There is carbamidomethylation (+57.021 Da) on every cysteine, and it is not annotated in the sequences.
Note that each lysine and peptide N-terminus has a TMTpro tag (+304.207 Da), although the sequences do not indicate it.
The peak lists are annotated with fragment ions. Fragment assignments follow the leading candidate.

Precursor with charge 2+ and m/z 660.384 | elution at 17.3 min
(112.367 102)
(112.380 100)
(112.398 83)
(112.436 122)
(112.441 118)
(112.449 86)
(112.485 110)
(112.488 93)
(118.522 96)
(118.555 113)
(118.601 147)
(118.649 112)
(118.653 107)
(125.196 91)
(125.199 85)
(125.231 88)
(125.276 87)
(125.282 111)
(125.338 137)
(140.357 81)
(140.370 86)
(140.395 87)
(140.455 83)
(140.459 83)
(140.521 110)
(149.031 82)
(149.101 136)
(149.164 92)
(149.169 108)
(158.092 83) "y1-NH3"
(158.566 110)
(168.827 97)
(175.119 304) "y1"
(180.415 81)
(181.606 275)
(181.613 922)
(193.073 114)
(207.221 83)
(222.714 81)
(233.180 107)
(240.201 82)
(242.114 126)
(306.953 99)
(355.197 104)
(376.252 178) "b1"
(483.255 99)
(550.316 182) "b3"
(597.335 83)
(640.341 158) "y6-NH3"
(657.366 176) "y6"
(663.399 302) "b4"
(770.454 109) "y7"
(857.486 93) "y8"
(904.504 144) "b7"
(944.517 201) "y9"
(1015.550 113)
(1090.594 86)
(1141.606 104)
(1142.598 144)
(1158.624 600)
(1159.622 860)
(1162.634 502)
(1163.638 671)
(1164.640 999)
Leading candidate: ASSLPGSLQR (confidence 99%)
Modifications: only the fixed ones
Molecular formula: C50[13C]7H99N15[15N]2O18
Matched intensity: 17%
Backbone bonds with an ion: 6 of 9
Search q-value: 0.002
From protein: CLIP-associating protein 2 (CLASP2, O75122)
Residues: 358-367
Observed mass: 1318.753 Da

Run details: The sample comes from Homo sapiens. Urea lysis, reduction and alkylation, chloroform-methanol precipitation, LysC/trypsin digestion, TMT labelling, basic pH reversed-phase fractionation (96 concatenated to 24, 12 analysed), LC-MS/MS on Orbitrap Eclipse. The sample: material: Merkel cell carcinoma cells. Proteolytic enzyme: trypsin. Spectra were recorded on Orbitrap Eclipse using HCD fragmentation.